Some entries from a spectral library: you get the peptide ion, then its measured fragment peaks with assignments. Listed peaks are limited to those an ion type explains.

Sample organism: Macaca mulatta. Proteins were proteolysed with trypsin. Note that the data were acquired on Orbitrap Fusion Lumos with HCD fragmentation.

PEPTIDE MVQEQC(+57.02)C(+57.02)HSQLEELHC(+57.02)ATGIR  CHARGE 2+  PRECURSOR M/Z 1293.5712
175.119|24 (y1)
203.122|14 (a2)
258.110|10 (int QE)
298.098|8 (int C(+57.02)H)
345.226|26 (y3)
359.176|15 (b3)
386.166|16 (int QEQ)
446.272|21 (y4)
488.217|19 (b4)
517.313|29 (y5)
677.341|65 (y6)
814.400|78 (y7)
927.490|44 (y8)
985.942|18 (y16^2)
1041.454|23 (y17-NH3^2)
1045.399|20 (a8)
1056.527|54 (y9)
1073.387|30 (b8)
1114.485|19 (y18^2)
1160.423|21 (b9)
1169.501|15 (y19-H2O^2)
1178.507|22 (y19^2)
1185.568|54 (y10)
1284.568|35 (parent-H2O^2)
1285.062|100 (parent-NH3^2)
1288.498|21 (b10)
1298.652|50 (y11)
1401.583|20 (b11)
1409.703|18 (y12-NH3)
1426.719|32 (y12)
1513.743|80 (y13)
1530.611|18 (b12)
1650.796|39 (y14)
1659.656|25 (b13)
1772.755|21 (b14)
1810.839|23 (y15)
1970.864|18 (y16)
Match confidence: confident